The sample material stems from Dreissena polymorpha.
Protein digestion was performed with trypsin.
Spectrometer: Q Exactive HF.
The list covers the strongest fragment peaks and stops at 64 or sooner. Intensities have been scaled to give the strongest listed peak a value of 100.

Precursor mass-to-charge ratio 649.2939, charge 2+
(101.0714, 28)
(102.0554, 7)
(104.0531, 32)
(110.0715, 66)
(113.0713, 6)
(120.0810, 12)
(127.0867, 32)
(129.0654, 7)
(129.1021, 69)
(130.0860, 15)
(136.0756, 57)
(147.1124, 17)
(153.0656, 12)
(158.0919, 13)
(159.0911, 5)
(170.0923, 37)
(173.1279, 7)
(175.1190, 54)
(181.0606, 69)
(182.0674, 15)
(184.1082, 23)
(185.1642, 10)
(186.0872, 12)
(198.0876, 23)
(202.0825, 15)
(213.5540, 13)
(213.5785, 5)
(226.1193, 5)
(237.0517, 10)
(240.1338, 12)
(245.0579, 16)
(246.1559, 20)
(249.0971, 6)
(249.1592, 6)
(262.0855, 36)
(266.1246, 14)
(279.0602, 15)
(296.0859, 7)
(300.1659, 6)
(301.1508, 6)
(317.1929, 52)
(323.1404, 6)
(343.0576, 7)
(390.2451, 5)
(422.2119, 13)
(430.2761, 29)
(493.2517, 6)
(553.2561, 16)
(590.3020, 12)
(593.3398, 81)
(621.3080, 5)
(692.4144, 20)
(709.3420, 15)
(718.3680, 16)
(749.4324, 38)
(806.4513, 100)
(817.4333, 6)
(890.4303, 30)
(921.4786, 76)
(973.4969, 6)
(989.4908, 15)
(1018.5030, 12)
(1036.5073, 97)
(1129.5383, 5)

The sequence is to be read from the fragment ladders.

For the precursor at m/z 649.2939 in charge state 2+, the neutral mass is 1296.573 Da.

y ions, from the C-terminus, starting at water plus a proton (19.018):
y1 175.1190: +156.1012 = R
y2 246.1559: +71.0369 = A
y3 317.1929: +71.0370 = A
y4 430.2761: +113.0832 = L/I
y5 593.3398: +163.0637 = Y
y6 692.4144: +99.0746 = V
y7 749.4324: +57.0180 = G
y8 806.4513: +57.0189 = G
y9 921.4786: +115.0273 = D
y10 1036.5073: +115.0287 = D
Difference between MH+ and the last y ion: 261.07 = a gap, perhaps C(+57.02) + T, or M(+15.99) + N

That gives <gap 261.07>DDGGVYLAAR; these steps do not settle the rest. Each L may be isoleucine.

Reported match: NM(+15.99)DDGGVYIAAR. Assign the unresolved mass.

261.07 Da is NM(+15.99), whose residues add up to 261.078.
Total: 1296.577 Da calculated, 1296.573 Da from the precursor.

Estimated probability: 0.99
Interpreted peaks:
ion	m/z
y1	175.1190
y2	246.1559
y3	317.1929
y4	430.2761
y5	593.3398
y6	692.4144
y7	749.4324
y8	806.4513
y9	921.4786
y10	1036.5073
b2	262.0855
y1-NH3	158.0919
y3-NH3	300.1659
y10-H2O	1018.5030
b2-CH4SO	198.0876
b2-NH3	245.0579
immonium M	104.0531
immonium Y	136.0756